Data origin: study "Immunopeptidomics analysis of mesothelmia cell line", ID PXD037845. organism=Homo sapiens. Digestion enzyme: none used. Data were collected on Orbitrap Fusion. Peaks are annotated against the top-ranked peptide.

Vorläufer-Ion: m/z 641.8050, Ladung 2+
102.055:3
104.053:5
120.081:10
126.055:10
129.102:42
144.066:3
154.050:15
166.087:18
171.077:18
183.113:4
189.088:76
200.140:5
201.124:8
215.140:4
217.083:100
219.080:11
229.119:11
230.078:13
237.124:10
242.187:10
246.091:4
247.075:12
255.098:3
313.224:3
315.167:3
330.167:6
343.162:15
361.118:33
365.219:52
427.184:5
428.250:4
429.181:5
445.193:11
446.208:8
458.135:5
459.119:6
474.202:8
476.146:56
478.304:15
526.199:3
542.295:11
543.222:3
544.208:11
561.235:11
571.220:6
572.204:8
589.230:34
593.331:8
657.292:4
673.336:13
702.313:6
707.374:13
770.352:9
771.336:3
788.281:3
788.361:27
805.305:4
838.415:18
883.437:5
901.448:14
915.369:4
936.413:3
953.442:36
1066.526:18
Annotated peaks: 166.087 is y1 +F, 237.124 is y2 +A, 365.219 is y3 +K, 478.304 is y4 +I, 593.331 is y5 +D, 707.374 is y6 +N, 838.415 is y7 +M, 953.442 is y8 +D, 1066.526 is y9 +I, 217.083 is b2 +SE, 330.167 is b3 +I, 445.193 is b4 +D, 805.305 is b7 +MND, 936.413 is y8-NH3, 427.184 is b4-H2O, 788.281 is b7-NH3, 189.088 is a2, 200.140 is internal-KA, 201.124 is internal-ID-CO, 219.080 is internal-DM-CO, 229.119 is internal-ID, 230.078 is internal-ND, 242.187 is internal-IK, 246.091 is internal-MN, 247.075 is internal-DM, 313.224 is internal-IKA, 343.162 is internal-NDI, 361.118 is internal-DMN, 428.250 is internal-DIKA, 474.202 is internal-IDMN, 476.146 is internal-DMND, 102.055 is imm. E, 104.053 is imm. M, 120.081 is imm. F
Rank 1: SEIDMNDIKAF
Chance of being right: 0.99
Modified residues: none
Mass error: +3.4 ppm
Explained intensity: 67%
Backbone bonds with an ion: 9 of 10
Protein match: Annexin A1 (ANXA1, P04083)
Location: 304-314
Precursor neutral mass: 1281.595 Da